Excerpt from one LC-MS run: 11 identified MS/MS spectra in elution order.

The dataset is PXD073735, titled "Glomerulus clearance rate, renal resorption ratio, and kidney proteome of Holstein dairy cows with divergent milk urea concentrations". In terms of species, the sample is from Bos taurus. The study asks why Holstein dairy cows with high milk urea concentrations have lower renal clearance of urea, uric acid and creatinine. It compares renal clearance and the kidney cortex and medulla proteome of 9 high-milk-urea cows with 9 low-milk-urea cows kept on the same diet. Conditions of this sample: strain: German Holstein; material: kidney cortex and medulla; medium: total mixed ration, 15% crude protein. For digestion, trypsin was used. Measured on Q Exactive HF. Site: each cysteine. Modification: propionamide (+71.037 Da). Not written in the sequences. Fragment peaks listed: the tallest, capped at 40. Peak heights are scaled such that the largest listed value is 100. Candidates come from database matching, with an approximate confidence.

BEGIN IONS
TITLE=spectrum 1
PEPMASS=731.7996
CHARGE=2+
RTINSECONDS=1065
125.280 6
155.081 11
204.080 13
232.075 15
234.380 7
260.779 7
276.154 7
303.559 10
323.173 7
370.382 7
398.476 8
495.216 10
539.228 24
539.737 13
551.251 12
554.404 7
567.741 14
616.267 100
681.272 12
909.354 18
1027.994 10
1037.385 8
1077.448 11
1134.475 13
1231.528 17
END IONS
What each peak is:
y2: 276.154
y4: 551.251
y8: 909.354
y10: 1077.448
y10 2+: 539.228
y11: 1134.475
y11 2+: 567.741
y12: 1231.528
y12 2+: 616.267
b2: 232.075
a2: 204.080
internal PG: 155.081
internal PGPA: 323.173
internal PGPAGD: 495.216
Assignment: GCPGPAGDADTCEK (confidence 90%)
Mods: only the fixed ones; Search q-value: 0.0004; Measured neutral mass: 1461.585 Da

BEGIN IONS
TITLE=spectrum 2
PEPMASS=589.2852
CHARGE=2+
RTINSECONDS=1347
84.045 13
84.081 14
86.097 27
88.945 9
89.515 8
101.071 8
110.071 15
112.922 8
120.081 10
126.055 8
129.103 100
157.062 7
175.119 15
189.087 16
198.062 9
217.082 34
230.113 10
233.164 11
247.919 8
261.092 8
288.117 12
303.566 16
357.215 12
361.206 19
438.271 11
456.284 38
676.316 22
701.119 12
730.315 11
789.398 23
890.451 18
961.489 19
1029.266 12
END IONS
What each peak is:
y1: 175.119
y5: 676.316
y6: 789.398
y7: 890.451
y8: 961.489
b2: 217.082
b3: 288.117
a2: 189.087
immonium E-H2O: 84.045
immonium L/I: 86.097
Assignment: SEATLNCNVR (confidence 99%)
Mods: only the fixed ones; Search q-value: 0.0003; Measured neutral mass: 1176.556 Da

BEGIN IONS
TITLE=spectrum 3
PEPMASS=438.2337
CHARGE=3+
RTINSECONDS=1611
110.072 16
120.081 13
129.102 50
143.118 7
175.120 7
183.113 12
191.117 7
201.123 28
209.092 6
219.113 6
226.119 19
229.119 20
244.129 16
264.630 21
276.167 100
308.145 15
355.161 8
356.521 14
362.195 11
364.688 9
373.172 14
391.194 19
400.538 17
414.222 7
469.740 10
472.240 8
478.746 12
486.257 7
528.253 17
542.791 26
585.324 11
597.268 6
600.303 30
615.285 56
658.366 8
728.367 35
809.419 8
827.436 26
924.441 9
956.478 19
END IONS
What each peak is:
y7: 827.436
y7 2+: 414.222
y8: 956.478
y8 2+: 478.746
y9 2+: 542.791
y9 3+: 362.195
b2: 229.119
b4: 486.257
y1-H2O: 129.102
y2-NH3: 244.129
y3-NH3: 373.172
y7-H2O: 809.419
y8-H2O 2+: 469.740
a2: 201.123
immonium H: 110.072
Assignment: VEKEKHATENK (confidence 90%)
Mods: none; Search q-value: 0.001; Measured neutral mass: 1311.679 Da

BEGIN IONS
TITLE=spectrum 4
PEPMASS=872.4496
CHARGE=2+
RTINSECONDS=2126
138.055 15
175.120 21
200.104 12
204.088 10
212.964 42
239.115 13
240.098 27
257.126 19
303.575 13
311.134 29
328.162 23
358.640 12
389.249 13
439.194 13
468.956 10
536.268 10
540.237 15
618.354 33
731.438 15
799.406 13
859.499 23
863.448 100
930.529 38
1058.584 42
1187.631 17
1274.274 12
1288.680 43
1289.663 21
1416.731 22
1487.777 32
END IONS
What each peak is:
y1: 175.120
y3: 389.249
y5: 618.354
y6: 731.438
y7: 859.499
y8: 930.529
y9: 1058.584
y10: 1187.631
y11: 1288.680
y12: 1416.731
y13: 1487.777
b2: 257.126
b3: 328.162
y14-H2O 2+: 799.406
b2-H2O: 239.115
b2-NH3: 240.098
b3-NH3: 311.134
b4-NH3: 439.194
b5-NH3: 540.237
parent-H2O 2+: 863.448
internal QA: 200.104
Assignment: QQAQTEQAQLTQTLR (confidence 99%)
Mods: none; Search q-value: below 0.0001; Measured neutral mass: 1742.885 Da

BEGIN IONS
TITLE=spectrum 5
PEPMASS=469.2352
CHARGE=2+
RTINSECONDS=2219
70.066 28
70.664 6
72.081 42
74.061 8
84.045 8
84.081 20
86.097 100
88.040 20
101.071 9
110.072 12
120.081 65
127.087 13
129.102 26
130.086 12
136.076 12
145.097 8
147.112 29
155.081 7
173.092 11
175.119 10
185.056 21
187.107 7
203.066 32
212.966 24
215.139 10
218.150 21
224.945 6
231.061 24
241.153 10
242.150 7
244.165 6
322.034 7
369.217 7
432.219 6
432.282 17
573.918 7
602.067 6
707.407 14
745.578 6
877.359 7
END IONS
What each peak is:
y1: 147.112
y2: 218.150
y4: 432.282
y6: 707.407
b2: 231.061
y1-H2O: 129.102
y1-NH3: 130.086
a1: 88.040
a2: 203.066
internal TL: 215.139
immonium T: 74.061
immonium Q-NH3: 84.045
immonium K-NH3: 84.081
immonium L/I: 86.097
immonium Q: 101.071
immonium F: 120.081
Assignment: DDFQTLAK (confidence 95%)
Mods: none; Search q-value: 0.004; Measured neutral mass: 936.456 Da

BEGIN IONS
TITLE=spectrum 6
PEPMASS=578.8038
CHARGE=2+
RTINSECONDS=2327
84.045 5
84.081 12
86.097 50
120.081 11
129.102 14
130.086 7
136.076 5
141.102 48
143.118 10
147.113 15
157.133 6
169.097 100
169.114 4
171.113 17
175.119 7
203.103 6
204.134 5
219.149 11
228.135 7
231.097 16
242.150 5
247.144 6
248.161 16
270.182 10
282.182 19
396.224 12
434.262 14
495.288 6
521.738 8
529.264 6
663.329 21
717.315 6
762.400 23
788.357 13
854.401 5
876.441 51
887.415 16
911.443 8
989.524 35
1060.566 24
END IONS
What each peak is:
y1: 147.113
y6: 887.415
y8 2+: 529.264
b2: 171.113
b3: 270.182
y1-H2O: 129.102
y1-NH3: 130.086
a2: 143.118
immonium K-NH3: 84.081
immonium L/I: 86.097
immonium Y: 136.076
Assignment: VAVYDYIWK (confidence 95%)
Mods: none; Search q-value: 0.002; Measured neutral mass: 1155.593 Da

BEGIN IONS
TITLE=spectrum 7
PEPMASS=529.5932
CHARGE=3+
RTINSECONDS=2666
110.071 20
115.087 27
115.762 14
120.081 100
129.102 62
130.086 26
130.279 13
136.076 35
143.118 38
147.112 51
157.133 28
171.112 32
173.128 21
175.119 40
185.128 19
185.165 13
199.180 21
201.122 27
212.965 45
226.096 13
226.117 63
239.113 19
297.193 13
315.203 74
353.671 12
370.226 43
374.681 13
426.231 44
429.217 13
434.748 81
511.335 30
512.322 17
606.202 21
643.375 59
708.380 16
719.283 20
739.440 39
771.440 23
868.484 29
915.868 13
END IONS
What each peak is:
y1: 147.112
y3: 315.203
y6: 643.375
y7: 771.440
y8: 868.484
y8 2+: 434.748
b6: 606.202
b7: 719.283
y1-H2O: 129.102
y1-NH3: 130.086
y2-NH3: 201.122
y3-H2O: 297.193
y4-NH3: 426.231
Assignment: MADCGGLPQISQPAK (confidence 90%)
Mods: only the fixed ones; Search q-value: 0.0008; Measured neutral mass: 1585.758 Da

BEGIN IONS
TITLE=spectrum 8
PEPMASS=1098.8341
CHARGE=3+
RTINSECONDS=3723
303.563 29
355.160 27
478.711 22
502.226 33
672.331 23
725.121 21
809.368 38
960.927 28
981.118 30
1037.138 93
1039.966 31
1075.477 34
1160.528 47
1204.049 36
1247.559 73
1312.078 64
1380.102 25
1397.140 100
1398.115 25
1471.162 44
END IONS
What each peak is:
y14 2+: 809.368
y17 2+: 960.927
y19 2+: 1039.966
y20 2+: 1075.477
y22 2+: 1160.528
y23 2+: 1204.049
y24 2+: 1247.559
y25 2+: 1312.078
y27 2+: 1397.140
b4: 355.160
b5: 502.226
b7: 672.331
Assignment: ADPAFGLESSGIAGTTSDEPERIEESGTDEAR (confidence 90%)
Mods: none; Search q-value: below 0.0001; Measured neutral mass: 3293.480 Da

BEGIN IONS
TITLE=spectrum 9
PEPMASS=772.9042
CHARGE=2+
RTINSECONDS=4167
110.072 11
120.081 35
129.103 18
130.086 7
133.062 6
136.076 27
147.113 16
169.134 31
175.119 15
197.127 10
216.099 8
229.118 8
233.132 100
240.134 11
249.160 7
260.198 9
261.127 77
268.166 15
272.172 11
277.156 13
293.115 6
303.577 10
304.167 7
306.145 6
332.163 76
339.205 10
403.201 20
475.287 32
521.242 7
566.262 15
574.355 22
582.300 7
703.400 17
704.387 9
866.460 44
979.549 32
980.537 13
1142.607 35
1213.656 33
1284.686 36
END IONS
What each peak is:
y1: 147.113
y2: 260.198
y4: 475.287
y5: 574.355
y6: 703.400
y7: 866.460
y8: 979.549
y9: 1142.607
y10: 1213.656
y11: 1284.686
b2: 261.127
b3: 332.163
b4: 403.201
b5: 566.262
y1-H2O: 129.103
y1-NH3: 130.086
b2-CH4SO: 197.127
b3-CH4SO: 268.166
b4-CH4SO: 339.205
a2: 233.132
a3: 304.167
internal SQ: 216.099
internal EV: 229.118
internal YL-CO: 249.160
internal YL: 277.156
internal YE: 293.115
internal AAY: 306.145
immonium Y: 136.076
Assignment: M(ox)LAAYLYEVSQLK (confidence 99%)
Mods: oxidation on M1; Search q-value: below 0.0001; Measured neutral mass: 1543.794 Da

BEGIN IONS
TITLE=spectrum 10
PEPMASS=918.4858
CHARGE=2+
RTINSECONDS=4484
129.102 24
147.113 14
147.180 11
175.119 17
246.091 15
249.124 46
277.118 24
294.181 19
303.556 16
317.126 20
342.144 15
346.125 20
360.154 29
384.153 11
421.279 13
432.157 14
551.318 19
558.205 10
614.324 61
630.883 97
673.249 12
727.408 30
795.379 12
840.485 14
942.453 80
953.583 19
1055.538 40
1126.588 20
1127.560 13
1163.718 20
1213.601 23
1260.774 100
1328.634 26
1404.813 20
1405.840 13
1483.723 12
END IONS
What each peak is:
y1: 175.119
y5: 614.324
y6: 727.408
y7: 840.485
y8: 953.583
y10: 1163.718
y11: 1260.774
y11 2+: 630.883
y13: 1404.813
b2: 246.091
b3: 317.126
b4: 432.157
b7: 673.249
b6-H2O: 558.205
internal PPLL: 421.279
Assignment: CAADGSPPLLLLPENVR (confidence 99%)
Mods: only the fixed ones; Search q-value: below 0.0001; Measured neutral mass: 1834.957 Da
Another precursor seems to contribute: EFTEDSAIFEDGTVFK/2 at m/z 917.92, with y1 147.113, b2 277.118, y2 294.181, y5 551.318, y8 942.453, y9 1055.538, y11 1213.601, y12 1328.634

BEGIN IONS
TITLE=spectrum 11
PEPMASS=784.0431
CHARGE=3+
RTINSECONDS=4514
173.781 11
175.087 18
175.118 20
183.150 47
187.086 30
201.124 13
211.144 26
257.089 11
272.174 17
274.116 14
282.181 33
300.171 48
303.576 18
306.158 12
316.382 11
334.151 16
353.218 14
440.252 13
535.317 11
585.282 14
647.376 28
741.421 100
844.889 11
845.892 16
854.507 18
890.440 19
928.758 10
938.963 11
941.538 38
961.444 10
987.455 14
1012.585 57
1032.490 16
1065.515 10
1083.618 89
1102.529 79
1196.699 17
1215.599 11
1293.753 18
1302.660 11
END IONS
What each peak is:
y7: 890.440
y9: 1102.529
y10: 1215.599
y11: 1302.660
y17 2+: 961.444
b2: 300.171
y8-H2O: 987.455
y14-H2O 2+: 845.892
a2: 272.174
Assignment: LWEAAAYDQSLPDFSHIQMK (confidence 90%)
Mods: none; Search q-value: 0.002; Measured neutral mass: 2349.107 Da